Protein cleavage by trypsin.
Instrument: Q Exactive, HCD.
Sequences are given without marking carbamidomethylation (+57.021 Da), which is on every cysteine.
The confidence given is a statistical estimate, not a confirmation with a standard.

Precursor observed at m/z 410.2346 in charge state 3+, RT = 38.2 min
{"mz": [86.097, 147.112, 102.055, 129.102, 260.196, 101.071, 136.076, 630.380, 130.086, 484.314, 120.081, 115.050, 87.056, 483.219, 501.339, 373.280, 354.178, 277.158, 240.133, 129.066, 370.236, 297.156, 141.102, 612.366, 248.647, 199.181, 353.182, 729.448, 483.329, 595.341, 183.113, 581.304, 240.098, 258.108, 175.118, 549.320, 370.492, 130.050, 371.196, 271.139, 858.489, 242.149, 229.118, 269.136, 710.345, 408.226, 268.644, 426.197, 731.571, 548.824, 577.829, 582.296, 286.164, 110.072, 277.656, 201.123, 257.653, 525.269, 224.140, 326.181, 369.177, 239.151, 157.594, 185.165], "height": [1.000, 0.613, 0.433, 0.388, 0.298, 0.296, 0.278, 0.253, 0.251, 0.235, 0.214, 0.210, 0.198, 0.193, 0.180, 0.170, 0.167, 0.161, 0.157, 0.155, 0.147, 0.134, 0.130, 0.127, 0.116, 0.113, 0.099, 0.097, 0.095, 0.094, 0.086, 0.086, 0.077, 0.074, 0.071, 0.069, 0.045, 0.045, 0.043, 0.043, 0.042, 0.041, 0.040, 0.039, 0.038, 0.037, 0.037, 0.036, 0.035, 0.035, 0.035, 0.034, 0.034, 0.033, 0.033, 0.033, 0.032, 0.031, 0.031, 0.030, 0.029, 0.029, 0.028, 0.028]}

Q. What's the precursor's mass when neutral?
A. Taking the proton mass 1.00728 off the m/z and then multiplying by 3 gives 1227.682 Da.

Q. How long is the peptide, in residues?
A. 9 residues.

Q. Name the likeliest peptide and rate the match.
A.
* QK(gg)EVEQLIK, probability 99%

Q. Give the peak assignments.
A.
86.097 imm(L/I)
101.071 a1
102.055 imm(E)
129.102 y1-H2O
130.086 y1-NH3
147.112 y1
201.123 internal-EV-CO
229.118 internal-EV
240.098 internal-EQ-H2O
242.149 internal-QL
258.108 internal-EQ
260.196 y2
354.178 b2-NH3
373.280 y3
483.219 b3-NH3
483.329 y4-H2O
484.314 y4-NH3
501.339 y4
581.304 b4-H2O
612.366 y5-H2O
630.380 y5
710.345 b5-H2O
729.448 y6
858.489 y7

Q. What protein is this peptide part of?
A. Proteasome subunit alpha type-4 (Psma4, Q9R1P0), residues 230 to 238.

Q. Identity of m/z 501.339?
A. Identity of m/z 501.339: y4 - the last 4 residues (QLIK), charge 1+.

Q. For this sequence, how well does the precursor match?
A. Using the theoretical m/z of 410.2347, one obtains an error of -0.3 ppm.

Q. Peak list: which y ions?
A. y1, y2, y3, y4, y5, y6 and y7.